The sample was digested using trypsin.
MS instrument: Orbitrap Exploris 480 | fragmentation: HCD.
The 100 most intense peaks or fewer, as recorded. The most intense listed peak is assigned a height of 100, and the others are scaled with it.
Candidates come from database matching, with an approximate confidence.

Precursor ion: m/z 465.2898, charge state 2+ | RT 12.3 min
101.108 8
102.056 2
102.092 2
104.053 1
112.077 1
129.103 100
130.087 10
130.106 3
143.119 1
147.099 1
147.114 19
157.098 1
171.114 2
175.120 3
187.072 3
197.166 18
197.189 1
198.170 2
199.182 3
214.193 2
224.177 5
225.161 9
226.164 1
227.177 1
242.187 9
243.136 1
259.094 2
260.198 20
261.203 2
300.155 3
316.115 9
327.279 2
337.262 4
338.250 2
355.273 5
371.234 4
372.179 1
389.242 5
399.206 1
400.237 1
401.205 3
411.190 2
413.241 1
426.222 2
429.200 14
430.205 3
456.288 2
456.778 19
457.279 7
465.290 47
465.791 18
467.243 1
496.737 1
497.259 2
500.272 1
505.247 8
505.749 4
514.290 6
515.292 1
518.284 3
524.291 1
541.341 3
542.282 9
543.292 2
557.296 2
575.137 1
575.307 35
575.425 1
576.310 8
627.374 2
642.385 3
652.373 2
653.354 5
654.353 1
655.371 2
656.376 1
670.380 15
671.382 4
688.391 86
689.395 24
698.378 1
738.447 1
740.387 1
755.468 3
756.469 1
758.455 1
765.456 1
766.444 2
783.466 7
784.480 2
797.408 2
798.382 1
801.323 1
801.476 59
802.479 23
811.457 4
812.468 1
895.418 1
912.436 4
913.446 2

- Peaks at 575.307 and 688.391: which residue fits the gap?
  The gap comes to 113.084. The residue that fits is leucine or isoleucine (L/I), residue mass 113.084.

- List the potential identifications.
  KLIGEELK (confidence 99%)

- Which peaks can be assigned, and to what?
  a1+: 101.11
E immonium: 102.06
y1-H2O+: 129.10
y1-NH3+: 130.09
y1-H2O+ iso1: 130.11
int(IG-CO): 143.12
y1+: 147.11
int(IG): 171.11
int(GE): 187.07
int(LI-CO): 199.18
a2+: 214.19
b2-H2O+: 224.18
b2-NH3+: 225.16
b2-NH3+ iso1: 226.16
int(LI): 227.18
b2+: 242.19
int(EL): 243.14
int(EE): 259.09
y2+: 260.20
y2+ iso1: 261.20
int(IGE): 300.16
int(GEE): 316.12
a3+: 327.28
b3-H2O+: 337.26
b3+: 355.27
y3-H2O+: 371.23
int(EEL): 372.18
y3+: 389.24
int(LIGE): 413.24
int(IGEE): 429.20
int(IGEE) iso1: 430.21
parent-H2O++: 456.29
parent-NH3++: 456.78
parent-NH3++ iso1: 457.28
parent++: 465.29
parent++ iso1: 465.79
y4-H2O+: 500.27
y4+: 518.28
b5+: 541.34
y5-H2O+: 557.30
y5+: 575.31
y5+ iso1: 576.31
a6+: 642.39
b6-H2O+: 652.37
b6-NH3+: 653.35
b6-NH3+ iso1: 654.35
b6+: 670.38
b6+ iso1: 671.38
y6+: 688.39
y6+ iso1: 689.40
a7+: 755.47
a7+ iso1: 756.47
b7-H2O+: 765.46
b7-NH3+: 766.44
b7+: 783.47
y7+: 801.48
y7+ iso1: 802.48

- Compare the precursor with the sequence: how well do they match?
  Compared with the calculated m/z (465.2869), the error amounts to +6.1 ppm.

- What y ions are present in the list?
  y1, y2, y3, y4, y5, y6 and y7.

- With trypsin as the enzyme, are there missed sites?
  Yes; the enzyme missed 1, after K1.